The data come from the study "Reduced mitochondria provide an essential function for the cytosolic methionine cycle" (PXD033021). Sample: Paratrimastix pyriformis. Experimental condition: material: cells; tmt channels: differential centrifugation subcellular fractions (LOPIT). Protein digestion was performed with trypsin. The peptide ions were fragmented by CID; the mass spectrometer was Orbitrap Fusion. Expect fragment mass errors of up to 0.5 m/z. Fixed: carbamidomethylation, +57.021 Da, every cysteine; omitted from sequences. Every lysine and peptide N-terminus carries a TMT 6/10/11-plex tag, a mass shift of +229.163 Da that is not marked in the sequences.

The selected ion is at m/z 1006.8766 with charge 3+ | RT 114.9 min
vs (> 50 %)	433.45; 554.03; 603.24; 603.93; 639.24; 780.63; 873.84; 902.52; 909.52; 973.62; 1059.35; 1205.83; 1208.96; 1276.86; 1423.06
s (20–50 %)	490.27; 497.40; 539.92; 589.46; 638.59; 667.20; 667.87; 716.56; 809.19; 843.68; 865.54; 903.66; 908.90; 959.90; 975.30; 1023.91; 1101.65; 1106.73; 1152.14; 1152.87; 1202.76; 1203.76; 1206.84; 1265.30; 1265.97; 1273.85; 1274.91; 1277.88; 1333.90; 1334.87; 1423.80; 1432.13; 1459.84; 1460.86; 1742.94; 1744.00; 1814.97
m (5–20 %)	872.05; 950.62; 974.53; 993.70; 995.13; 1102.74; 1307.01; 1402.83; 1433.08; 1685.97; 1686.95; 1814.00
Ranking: {"YKDQLVAGPEGEATQAGELLTVDR": 0.99}
PTMs: only the fixed ones
Chemical formula: C126[13C]8H218N32[15N]2O44
Calculated mass: 3017.6075 Da
Precursor mass error: +0.1 ppm
Matched intensity: 77%
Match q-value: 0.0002
Residues whose order the peaks leave open: Y1-D3, P9-E10, G17-E18, T21-D23
Assigned peaks:
433.45	b3 2+
490.27	y4
497.40	b4 2+
554.03	b5 2+
639.24	b7 2+
716.56	y6
780.63	b10 2+
809.19	b11 2+
843.68	y16 2+
865.54	b3
872.05	y17 2+
873.84	b12 2+
902.52	y8
903.66	y8 13C
908.90	b13 2+
950.62	b14-H2O 2+
959.90	b14 2+
973.62	y9
974.53	y9 13C
993.70	b4
1023.91	b15 2+
1059.35	b16 2+
1101.65	y10
1102.74	y10 13C
1106.73	b5
1152.14	b18 2+
1202.76	y11
1203.76	y11 13C
1205.83	b6
1206.84	b6 13C
1208.96	b19 2+
1265.30	b20 2+
1273.85	y12
1274.91	y12 13C
1276.86	b7
1277.88	b7 13C
1307.01	b21-H2O 2+
1333.90	b8
1334.87	b8 13C
1402.83	y13
1423.06	b23 2+
1459.84	y14
1460.86	y14 13C
1685.97	y16
1686.95	y16 13C
1742.94	y17
1744.00	y17 13C
1814.00	y18
1814.97	y18 13C